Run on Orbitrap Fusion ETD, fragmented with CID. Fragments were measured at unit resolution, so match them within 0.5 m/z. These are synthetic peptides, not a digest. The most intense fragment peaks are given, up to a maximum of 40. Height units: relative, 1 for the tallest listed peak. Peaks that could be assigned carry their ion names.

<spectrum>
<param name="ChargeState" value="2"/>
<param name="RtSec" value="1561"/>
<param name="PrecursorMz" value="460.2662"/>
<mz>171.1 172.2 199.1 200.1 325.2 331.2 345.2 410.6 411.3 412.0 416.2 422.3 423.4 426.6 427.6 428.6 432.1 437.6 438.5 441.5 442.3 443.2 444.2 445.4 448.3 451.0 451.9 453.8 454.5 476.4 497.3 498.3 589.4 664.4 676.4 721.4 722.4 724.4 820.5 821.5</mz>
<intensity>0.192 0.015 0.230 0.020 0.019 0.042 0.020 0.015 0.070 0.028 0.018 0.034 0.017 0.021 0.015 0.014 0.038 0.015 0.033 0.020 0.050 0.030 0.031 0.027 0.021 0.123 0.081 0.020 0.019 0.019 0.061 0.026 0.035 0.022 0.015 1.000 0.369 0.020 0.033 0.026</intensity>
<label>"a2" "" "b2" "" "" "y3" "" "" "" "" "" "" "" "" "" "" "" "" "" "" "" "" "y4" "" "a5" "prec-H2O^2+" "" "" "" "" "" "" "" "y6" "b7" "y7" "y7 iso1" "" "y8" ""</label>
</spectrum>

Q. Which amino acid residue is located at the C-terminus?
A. That is lysine (K).

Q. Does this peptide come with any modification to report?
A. No reportable modification.

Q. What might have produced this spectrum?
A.
* VVGGYLSPK - 0.99

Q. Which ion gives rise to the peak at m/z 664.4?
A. You are looking at y6 at m/z 664.4, which corresponds to the last 6 residues (GYLSPK), charge 1+.

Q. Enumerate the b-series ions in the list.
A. b2 and b7.

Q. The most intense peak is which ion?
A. m/z 721.4 is due to y7, that is, the last 7 residues (GGYLSPK), charge 1+.